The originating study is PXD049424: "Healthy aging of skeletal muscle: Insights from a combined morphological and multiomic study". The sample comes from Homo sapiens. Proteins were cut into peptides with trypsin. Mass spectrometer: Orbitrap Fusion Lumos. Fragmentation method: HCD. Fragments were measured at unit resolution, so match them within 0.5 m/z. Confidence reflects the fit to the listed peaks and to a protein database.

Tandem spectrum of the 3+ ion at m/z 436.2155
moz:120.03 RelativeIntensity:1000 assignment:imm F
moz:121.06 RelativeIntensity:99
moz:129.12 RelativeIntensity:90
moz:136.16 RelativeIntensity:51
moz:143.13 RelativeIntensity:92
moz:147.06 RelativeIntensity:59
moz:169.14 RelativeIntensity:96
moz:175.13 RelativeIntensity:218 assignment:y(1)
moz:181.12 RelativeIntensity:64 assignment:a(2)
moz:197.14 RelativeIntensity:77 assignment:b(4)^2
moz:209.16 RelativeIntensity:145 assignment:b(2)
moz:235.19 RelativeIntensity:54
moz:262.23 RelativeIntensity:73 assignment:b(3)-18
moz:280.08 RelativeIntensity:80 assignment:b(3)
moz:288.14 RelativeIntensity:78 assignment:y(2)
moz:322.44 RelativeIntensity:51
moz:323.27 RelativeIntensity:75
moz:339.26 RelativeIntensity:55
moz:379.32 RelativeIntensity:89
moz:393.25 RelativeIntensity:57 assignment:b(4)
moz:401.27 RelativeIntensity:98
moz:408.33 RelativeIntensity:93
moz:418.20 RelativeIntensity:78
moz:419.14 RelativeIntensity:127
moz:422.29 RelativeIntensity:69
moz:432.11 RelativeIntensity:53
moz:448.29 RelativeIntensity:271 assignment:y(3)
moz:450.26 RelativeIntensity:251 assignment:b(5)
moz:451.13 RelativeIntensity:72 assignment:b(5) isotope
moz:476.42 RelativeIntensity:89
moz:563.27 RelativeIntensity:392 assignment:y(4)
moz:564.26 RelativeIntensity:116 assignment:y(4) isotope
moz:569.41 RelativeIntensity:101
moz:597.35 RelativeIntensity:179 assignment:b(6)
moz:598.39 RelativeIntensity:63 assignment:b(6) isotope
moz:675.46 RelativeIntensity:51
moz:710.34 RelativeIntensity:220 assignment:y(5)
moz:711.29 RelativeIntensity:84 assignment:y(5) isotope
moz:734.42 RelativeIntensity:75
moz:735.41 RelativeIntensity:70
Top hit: HAALGFFDC[Carbamidomethyl]LR
Assignment confidence: 0.99
Mods: carbamidomethylation on C9 | Calculated mass: 1305.6288 Da | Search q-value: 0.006 | Order not shown by the fragments: H1-A2